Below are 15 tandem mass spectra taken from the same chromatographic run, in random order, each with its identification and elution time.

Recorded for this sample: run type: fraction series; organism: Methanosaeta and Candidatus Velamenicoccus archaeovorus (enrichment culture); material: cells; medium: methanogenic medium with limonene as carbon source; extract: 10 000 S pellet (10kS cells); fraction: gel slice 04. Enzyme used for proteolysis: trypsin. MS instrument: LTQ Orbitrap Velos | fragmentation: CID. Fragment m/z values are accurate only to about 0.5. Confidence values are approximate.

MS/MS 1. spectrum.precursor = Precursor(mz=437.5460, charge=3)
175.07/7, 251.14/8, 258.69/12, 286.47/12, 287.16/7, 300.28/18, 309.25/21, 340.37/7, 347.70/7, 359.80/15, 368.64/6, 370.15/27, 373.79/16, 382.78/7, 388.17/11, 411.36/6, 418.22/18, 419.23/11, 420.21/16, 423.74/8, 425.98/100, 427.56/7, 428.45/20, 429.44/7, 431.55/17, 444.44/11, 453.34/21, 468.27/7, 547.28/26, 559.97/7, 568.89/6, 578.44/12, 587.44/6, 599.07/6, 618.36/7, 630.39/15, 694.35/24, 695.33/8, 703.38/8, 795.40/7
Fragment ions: 175.07 y1 +R; 418.22 y3 +NE; 547.28 y4 +E; 694.35 y5 +F; 347.70 y5++; 795.40 y6 +T; 587.44 y9++ +LHQ; 251.14 b2 +HL; 388.17 b3 +H; 258.69 b4++ +Q; 309.25 b5++ +T; 382.78 b6++ +F; 568.89 b9++ +ENE; 287.16 y2-NH3; 453.34 y7-H2O++; 578.44 y9-H2O++; 370.15 b3-H2O; 300.28 b5-H2O++; 559.97 b9-H2O++; 373.79 b6-H2O++ or b9-H2O+++; 431.55 p-H2O+++; 695.33 y5 isotope
Match: HLHQTFENER
Confidence: secure, 99%
Recorded at 13.0 min

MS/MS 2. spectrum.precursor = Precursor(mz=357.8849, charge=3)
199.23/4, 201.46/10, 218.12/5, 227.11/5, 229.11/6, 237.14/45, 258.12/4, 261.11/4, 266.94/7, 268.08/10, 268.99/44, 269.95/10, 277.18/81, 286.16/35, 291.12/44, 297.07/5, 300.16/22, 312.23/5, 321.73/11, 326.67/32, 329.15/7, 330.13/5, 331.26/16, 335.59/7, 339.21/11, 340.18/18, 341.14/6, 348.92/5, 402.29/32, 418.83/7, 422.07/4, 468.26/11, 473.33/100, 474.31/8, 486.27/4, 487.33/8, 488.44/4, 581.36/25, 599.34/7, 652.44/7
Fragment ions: 218.12 y2 +AK; 331.26 y3 +L; 402.29 y4 +A; 473.33 y5 +A; 237.14 y5++; 258.12 b2 +EK; 486.27 b4 +DL; 599.34 b5 +I; 300.16 b5++; 468.26 b4-H2O; 581.36 b5-H2O; 326.67 b6-H2O++; 474.31 y5 isotope
Match: EKDLIAALAK
Confidence: secure, 99%
Recorded at 39.1 min

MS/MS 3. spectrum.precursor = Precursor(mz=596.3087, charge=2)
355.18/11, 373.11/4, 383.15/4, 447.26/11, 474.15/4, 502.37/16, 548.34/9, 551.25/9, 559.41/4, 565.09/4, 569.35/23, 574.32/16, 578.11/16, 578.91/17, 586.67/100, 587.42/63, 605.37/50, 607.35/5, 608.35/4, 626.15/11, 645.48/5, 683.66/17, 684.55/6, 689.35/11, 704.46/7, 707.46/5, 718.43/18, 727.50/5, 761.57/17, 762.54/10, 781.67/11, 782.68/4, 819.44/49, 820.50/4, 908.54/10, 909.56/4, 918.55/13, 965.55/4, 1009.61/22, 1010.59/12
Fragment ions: 447.26 y5; 548.34 y6 +T; 605.37 y7 +G; 718.43 y8 +L; 819.44 y9 +T; 918.55 y10 +V; 474.15 b4; 355.18 b3-H2O; 569.35 b5-H2O; 727.50 b7-H2O; 559.41 a5; 820.50 y9 isotope
Match: WSVTLGTGGSAR
Confidence: secure, 99%
Recorded at 40.3 min

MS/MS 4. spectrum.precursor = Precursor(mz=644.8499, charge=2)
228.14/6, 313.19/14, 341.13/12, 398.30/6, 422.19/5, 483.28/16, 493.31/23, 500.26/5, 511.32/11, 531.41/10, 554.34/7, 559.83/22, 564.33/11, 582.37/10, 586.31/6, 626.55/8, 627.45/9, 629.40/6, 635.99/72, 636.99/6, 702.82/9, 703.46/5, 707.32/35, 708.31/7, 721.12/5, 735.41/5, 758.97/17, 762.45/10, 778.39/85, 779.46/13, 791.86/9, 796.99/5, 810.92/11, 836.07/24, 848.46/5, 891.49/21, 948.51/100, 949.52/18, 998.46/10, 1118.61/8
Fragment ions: 422.19 y4; 707.32 y7 +ADV; 778.39 y8 +A; 891.49 y9 +I; 948.51 y10 +G; 531.41 y11++ +I; 1118.61 y12 +G; 559.83 y12++; 228.14 b3 +GIG; 341.13 b4 +I; 398.30 b5 +G; 511.32 b6 +I; 582.37 b7 +A; 998.46 b11; 493.31 b6-H2O; 564.33 b7-H2O; 313.19 a4; 483.28 a6; 554.34 a7; 635.99 p-H2O++; 708.31 y7 isotope; 779.46 y8 isotope; 949.52 y10 isotope
Match: GIGIGIAADVMGSK
Confidence: secure, 99%
Recorded at 55.9 min

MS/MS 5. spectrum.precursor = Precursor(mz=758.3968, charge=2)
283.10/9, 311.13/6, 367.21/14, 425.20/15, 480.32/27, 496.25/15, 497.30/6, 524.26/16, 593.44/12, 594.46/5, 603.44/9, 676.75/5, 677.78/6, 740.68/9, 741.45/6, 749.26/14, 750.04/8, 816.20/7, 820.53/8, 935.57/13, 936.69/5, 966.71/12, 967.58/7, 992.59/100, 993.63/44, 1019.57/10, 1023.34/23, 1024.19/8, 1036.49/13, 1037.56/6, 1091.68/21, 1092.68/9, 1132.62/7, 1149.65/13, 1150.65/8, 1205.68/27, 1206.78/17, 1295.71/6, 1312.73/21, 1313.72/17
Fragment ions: 367.21 y3 +YGK; 480.32 y4 +L; 593.44 y5 +I; 820.53 y7 +QV; 935.57 y8 +D; 992.59 y9 +G; 1091.68 y10 +V; 1205.68 y11 +N; 603.44 y11++; 311.13 b2 +YF; 425.20 b3 +N; 524.26 b4 +V; 1036.49 b9; 1149.65 b10 +L; 1312.73 b11 +Y; 1019.57 b9-NH3; 1132.62 b10-NH3; 1295.71 b11-NH3; 283.10 a2; 496.25 a4; 749.26 p-H2O++; 594.46 y5 isotope; 936.69 y8 isotope; 993.63 y9 isotope; 1037.56 b9 isotope; 1092.68 y10 isotope; 1150.65 b10 isotope; 1206.78 y11 isotope; 1313.72 b11 isotope
Match: YFNVGDQVILYGK
Confidence: secure, 99%
Recorded at 57.2 min

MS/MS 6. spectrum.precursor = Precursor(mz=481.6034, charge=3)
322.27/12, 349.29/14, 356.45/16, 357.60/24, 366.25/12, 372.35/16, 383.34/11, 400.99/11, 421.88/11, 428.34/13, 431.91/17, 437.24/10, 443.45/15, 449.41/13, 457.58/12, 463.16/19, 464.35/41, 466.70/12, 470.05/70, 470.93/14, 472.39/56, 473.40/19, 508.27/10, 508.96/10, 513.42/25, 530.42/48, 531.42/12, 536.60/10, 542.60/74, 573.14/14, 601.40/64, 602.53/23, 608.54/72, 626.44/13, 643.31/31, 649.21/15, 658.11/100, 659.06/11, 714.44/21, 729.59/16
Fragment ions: 372.35 y3 +PKK; 443.45 y4 +A; 530.42 y5 +S; 601.40 y6 +A; 729.59 y7 +Q; 400.99 y8++ +A; 508.27 y10++ +SQ; 573.14 y11++ +E; 608.54 y12++ +A; 658.11 y13++ +V; 428.34 b4; 643.31 b6 +SQ; 322.27 b6++; 714.44 b7 +A; 421.88 b8++ +Q; 457.58 b9++ +A; 536.60 b11++ +SA; 513.42 y5-NH3; 649.21 b13++ or y13-H2O++; 531.42 y5 isotope; 602.53 y6 isotope
Match: KVAESQAQASAPKK
Confidence: secure, 99%
Recorded at 7.7 min

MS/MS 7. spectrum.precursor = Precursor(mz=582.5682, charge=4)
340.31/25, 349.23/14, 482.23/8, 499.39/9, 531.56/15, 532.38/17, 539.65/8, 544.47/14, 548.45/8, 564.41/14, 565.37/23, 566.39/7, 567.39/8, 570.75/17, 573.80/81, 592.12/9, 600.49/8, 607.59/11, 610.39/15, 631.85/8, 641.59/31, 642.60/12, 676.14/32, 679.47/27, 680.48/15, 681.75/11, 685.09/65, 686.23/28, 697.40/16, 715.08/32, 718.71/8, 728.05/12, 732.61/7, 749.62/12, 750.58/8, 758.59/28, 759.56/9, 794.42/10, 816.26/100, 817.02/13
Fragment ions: 499.39 y4; 600.49 y5 +T; 697.40 y6 +P; 349.23 y6++; 715.08 y13++; 592.12 b11++; 641.59 b12++ +V; 685.09 b13++ +S; 758.59 b14++ +F; 816.26 b15++ +D; 718.71 b20+++; 482.23 y4-NH3; 794.42 y7-H2O; 676.14 b13-H2O++
Match: KFISGPLRPADVSFDPTNIPR
Confidence: secure, 99%
Recorded at 53.9 min

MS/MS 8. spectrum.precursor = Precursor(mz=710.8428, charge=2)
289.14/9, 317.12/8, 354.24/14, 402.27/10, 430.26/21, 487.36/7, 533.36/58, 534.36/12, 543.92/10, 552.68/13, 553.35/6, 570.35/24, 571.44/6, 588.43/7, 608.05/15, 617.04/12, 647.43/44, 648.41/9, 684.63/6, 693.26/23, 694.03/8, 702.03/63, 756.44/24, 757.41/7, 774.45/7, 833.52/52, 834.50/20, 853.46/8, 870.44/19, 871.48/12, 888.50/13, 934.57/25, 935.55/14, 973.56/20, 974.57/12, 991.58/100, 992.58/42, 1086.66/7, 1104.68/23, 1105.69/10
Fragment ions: 533.36 y5; 647.43 y6 +N; 833.52 y7 +W; 934.57 y8 +T; 991.58 y9 +G; 1104.68 y10 +L; 617.04 y12++ +GA; 317.12 b4; 430.26 b5 +L; 487.36 b6 +G; 774.45 b8 +TW; 888.50 b9 +N; 973.56 y9-H2O; 1086.66 y10-H2O; 543.92 y10-H2O++; 608.05 y12-H2O++; 570.35 b7-H2O; 756.44 b8-H2O; 870.44 b9-H2O; 402.27 a5; 289.14 y3 or a4; 702.03 p-H2O++; 534.36 y5 isotope; 571.44 b7-H2O isotope; 648.41 y6 isotope; 757.41 b8-H2O isotope; 834.50 y7 isotope; 935.55 y8 isotope; 992.58 y9 isotope; 1105.69 y10 isotope
Match: GMGALGTWNPFGGR
Confidence: secure, 99%
Recorded at 65.6 min

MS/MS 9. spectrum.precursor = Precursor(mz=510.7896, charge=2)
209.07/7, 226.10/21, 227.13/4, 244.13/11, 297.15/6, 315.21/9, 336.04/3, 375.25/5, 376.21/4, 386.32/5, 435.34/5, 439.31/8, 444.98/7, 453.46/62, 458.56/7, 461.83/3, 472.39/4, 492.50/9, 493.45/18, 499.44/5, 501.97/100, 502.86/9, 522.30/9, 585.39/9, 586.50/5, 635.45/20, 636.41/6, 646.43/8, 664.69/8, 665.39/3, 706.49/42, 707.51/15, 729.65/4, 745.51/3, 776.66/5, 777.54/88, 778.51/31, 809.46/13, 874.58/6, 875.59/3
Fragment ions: 375.25 y3 +VEK; 522.30 y4 +F; 635.45 y5 +L; 706.49 y6 +A; 777.54 y7 +A; 453.46 y8++ +K; 244.13 b2 +DK; 315.21 b3 +A; 386.32 b4 +A; 499.44 b5 +L; 646.43 b6 +F; 745.51 b7 +V; 874.58 b8 +E; 226.10 b2-H2O; 297.15 b3-H2O; 501.97 p-H2O++; 636.41 y5 isotope; 707.51 y6 isotope; 778.51 y7 isotope; 875.59 b8 isotope
Match: DKAALFVEK
Confidence: secure, 99%
Recorded at 26.2 min

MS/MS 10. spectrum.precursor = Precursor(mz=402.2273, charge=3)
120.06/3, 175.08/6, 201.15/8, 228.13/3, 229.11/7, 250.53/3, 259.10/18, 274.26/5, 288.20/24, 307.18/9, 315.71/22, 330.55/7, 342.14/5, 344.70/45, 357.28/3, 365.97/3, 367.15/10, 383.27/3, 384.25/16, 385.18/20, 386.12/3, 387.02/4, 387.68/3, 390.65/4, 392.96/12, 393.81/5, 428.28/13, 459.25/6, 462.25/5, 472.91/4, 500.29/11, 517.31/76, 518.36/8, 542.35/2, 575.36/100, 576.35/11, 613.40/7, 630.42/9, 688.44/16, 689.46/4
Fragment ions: 175.08 y1 +R; 288.20 y2 +L; 517.31 y4 +ND; 259.10 y4++; 630.42 y5 +L; 315.71 y5++; 357.28 b3 +KID; 428.28 b4 +A; 575.36 b5 +F; 688.44 b6 +L; 344.70 b6++; 459.25 b8++ +ND; 385.18 y3-H2O; 500.29 y4-NH3; 613.40 y5-NH3; 392.96 b7-H2O++; 120.06 imm F; 386.12 y3-H2O isotope; 518.36 y4 isotope; 576.35 b5 isotope; 689.46 b6 isotope
Match: KIDAFLNDLR
Confidence: secure, 99%
Recorded at 48.0 min

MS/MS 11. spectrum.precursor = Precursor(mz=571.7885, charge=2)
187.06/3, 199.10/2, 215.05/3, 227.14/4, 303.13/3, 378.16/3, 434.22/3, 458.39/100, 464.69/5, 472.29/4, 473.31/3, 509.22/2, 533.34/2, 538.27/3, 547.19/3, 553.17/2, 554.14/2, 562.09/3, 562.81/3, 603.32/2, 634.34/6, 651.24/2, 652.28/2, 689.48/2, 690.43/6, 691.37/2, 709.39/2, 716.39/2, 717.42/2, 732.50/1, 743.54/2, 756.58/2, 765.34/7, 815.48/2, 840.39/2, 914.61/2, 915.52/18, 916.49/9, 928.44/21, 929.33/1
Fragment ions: 303.13 y3 +GAR; 434.22 y4 +M; 547.19 y5 +L; 634.34 y6 +S; 765.34 y7 +M; 928.44 y8 +Y; 464.69 y8++; 215.05 b2 +TL; 378.16 b3 +Y; 509.22 b4 +M; 709.39 b6 +SL; 840.39 b7 +M; 187.06 a2; 562.81 p-H2O++; 929.33 y8 isotope
Match: TLYMSLMGAR
Confidence: secure, 99%
Recorded at 52.5 min

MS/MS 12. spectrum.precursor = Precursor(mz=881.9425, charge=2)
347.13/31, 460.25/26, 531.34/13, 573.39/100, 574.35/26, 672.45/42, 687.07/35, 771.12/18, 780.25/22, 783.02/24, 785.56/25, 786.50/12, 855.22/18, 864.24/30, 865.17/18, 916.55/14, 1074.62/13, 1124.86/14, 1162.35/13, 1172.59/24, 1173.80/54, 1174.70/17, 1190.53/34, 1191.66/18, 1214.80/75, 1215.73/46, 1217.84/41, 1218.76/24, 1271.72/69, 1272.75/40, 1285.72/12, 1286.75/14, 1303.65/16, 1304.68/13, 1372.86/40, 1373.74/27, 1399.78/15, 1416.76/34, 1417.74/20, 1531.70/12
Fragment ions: 347.13 y3 +DGR; 460.25 y4 +I; 573.39 y5 +L; 672.45 y6 +V; 785.56 y7 +L; 916.55 y8 +M; 1214.80 y11 +PSN; 1271.72 y12 +G; 1372.86 y13 +T; 687.07 y13++; 780.25 y15++ +GE; 1190.53 b12; 1303.65 b13 +L; 1416.76 b14 +I; 1531.70 b15 +D; 771.12 y15-H2O++; 531.34 b6-H2O; 1172.59 b12-H2O; 1285.72 b13-H2O; 1399.78 b14-NH3; 574.35 y5 isotope; 786.50 y7 isotope; 1191.66 b12 isotope; 1215.73 y11 isotope; 1272.75 y12 isotope; 1304.68 b13 isotope; 1373.74 y13 isotope; 1417.74 b14 isotope
Match: GFGETGPSNMLVLIDGR
Confidence: secure, 99%
Recorded at 68.0 min

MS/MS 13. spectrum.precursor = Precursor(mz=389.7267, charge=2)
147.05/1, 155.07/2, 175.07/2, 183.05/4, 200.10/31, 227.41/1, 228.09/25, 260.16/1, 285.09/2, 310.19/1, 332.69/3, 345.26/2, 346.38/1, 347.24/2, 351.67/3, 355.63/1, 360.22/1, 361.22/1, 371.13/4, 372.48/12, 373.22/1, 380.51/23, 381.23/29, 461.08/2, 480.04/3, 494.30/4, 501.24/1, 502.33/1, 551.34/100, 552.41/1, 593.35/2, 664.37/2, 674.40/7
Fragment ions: 147.05 y1 +K; 260.16 y2 +I; 347.24 y3 +S; 494.30 y4 +F; 551.34 y5 +G; 664.37 y6 +I; 332.69 y6++; 228.09 b2 +NI; 200.10 a2; 380.51 p-H2O++; 552.41 y5 isotope
Match: NIGFSIK
Confidence: secure, 99%
Recorded at 37.4 min

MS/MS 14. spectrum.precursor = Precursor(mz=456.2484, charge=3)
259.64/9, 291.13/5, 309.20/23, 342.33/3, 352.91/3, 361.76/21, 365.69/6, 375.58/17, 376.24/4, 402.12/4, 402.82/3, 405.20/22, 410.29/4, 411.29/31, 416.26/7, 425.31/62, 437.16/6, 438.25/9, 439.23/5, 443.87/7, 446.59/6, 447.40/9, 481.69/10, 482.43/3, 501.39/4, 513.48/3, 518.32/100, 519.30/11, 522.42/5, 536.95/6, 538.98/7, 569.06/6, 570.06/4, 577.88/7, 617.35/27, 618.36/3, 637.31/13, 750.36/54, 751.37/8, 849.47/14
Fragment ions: 291.13 y3 +GSK; 405.20 y4 +N; 518.32 y5 +I; 259.64 y5++; 617.35 y6 +V; 309.20 y6++; 365.69 y7++ +I; 637.31 b6; 750.36 b7 +I; 375.58 b7++; 849.47 b8 +V; 425.31 b8++; 481.69 b9++ +I; 538.98 b10++ +N; 416.26 b8-H2O++; 519.30 y5 isotope; 618.36 y6 isotope; 751.37 b7 isotope
Match: DIHGVDIVINGSK
Confidence: secure, 99%
Recorded at 42.7 min

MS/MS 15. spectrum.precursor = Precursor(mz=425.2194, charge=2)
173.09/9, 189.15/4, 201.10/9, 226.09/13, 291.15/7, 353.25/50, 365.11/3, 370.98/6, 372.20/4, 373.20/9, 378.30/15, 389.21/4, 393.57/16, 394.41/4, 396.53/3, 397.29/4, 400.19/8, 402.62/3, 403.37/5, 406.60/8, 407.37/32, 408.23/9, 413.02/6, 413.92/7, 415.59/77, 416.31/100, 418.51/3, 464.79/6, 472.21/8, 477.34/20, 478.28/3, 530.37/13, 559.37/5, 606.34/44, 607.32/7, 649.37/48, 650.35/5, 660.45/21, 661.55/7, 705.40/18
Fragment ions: 291.15 y3 +GSK; 378.30 y4 +S; 477.34 y5 +V; 606.34 y6 +E; 705.40 y7 +V; 353.25 y7++; 373.20 b4; 472.21 b5 +V; 559.37 b6 +S; 226.09 b3-H2O; 416.31 p-H2O++; 478.28 y5 isotope; 607.32 y6 isotope
Match: GSVEVSGSK
Confidence: secure, 99%
Recorded at 8.0 min